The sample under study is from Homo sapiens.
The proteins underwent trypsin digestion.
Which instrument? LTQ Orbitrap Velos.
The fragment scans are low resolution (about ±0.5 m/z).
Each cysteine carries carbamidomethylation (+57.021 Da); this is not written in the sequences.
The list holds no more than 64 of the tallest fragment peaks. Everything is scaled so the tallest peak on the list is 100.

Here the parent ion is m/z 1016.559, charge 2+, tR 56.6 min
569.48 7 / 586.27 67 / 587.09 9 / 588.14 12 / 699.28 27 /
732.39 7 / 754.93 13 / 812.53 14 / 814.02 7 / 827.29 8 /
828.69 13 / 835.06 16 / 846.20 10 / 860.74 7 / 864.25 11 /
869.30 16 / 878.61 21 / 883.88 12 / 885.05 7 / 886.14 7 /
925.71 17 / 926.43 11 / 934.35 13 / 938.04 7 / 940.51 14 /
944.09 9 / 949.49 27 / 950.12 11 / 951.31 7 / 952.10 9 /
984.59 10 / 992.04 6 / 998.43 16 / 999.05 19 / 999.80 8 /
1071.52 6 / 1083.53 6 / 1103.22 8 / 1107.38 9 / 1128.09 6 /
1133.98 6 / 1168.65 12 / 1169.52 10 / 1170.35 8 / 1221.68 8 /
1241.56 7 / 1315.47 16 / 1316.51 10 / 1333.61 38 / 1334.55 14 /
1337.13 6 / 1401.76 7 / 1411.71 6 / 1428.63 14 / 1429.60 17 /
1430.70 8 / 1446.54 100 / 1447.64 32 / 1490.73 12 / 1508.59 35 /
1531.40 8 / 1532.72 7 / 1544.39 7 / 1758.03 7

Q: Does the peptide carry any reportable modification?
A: Negative.

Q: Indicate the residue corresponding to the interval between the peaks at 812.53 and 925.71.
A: gap=113.18; residue=leucine or isoleucine (L/I); residue mass=113.08

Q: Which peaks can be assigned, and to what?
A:
* 1446.54 = b(12)
* 586.27 = y(5)
* 1333.61 = b(11)
* 1447.64 = b(12) isotope
* 699.28 = y(6) or b(6)-H2O
* 878.61 = y(15)++
* 925.71 = y(8)
* 1429.60 = b(12)-NH3
* 835.06 = y(14)++
* 1315.47 = b(11)-H2O or y(11)
* 812.53 = y(7)
* 1428.63 = b(12)-H2O
* 1334.55 = b(11) isotope
* 588.14 = b(5)
* 1168.65 = y(10)
* 864.25 = b(7)
* 1169.52 = y(10) isotope
* 846.20 = b(7)-H2O
* 1107.38 = b(9)
* 587.09 = y(5) isotope
* 1430.70 = b(12)-NH3 isotope
* 1758.03 = b(15)

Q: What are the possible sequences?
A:
1. YLSHSEFKDLILPTIQK 99%